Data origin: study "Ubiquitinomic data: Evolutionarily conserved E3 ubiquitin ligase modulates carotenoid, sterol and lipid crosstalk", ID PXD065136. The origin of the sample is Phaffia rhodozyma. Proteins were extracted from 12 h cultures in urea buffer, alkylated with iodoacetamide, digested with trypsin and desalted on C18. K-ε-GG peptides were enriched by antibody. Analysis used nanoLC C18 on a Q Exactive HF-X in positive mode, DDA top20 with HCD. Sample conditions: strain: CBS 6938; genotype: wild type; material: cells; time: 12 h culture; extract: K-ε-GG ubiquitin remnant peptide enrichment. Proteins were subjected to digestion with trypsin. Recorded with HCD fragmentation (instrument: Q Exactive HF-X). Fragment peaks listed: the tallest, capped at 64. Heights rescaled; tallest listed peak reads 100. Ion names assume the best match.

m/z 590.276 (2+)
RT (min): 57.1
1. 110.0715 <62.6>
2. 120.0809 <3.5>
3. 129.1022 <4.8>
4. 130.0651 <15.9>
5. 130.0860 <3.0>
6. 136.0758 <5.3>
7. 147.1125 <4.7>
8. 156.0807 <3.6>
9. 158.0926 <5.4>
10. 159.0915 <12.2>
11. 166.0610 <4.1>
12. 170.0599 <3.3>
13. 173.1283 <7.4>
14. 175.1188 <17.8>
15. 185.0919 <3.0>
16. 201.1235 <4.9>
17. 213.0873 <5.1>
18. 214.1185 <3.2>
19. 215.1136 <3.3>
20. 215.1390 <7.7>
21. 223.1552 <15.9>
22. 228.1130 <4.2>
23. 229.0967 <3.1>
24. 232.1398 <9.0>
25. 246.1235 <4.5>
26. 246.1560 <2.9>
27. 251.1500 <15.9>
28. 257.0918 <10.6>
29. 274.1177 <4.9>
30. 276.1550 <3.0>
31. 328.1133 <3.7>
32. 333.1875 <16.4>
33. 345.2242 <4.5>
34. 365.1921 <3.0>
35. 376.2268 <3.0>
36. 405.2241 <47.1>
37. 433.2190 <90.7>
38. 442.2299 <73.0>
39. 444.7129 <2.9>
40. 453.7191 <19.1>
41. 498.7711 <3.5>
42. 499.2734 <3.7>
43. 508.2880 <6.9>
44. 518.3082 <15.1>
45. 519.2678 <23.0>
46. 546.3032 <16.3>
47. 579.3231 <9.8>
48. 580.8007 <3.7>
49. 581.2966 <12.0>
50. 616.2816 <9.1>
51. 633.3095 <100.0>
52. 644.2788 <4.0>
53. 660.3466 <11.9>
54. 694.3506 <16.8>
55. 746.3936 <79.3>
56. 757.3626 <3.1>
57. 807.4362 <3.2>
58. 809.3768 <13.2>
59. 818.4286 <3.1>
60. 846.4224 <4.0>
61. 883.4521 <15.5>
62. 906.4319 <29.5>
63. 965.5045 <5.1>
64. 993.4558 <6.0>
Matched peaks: 175.12 (y1+), 246.16 (y2+), 345.22 (y3+), 508.29 (y4+), 579.32 (y5+), 694.35 (y6+), 809.38 (y7+), 906.43 (y8+), 453.72 (y8++), 993.46 (y9+), 274.12 (b2+), 158.09 (y1-NH3+), 444.71 (y8-H2O++), 246.12 (a2+), 136.08 (immonium Y), 159.09 (immonium W)
Candidate: WSPDDAYVAR (prob. 99%)
Modifications: none | Molecular formula: C53H74N14O17 | Theoretical neutral mass: 1178.5356 Da | Bonds covered: 9 of 9 | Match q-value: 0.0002 | Source protein: Eukaryotic translation initiation factor 3 subunit B (PRT1, A0A0F7SQ31) | Position in protein: 309-318 | Organism: Phaffia rhodozyma | Observed mass: 1178.537 Da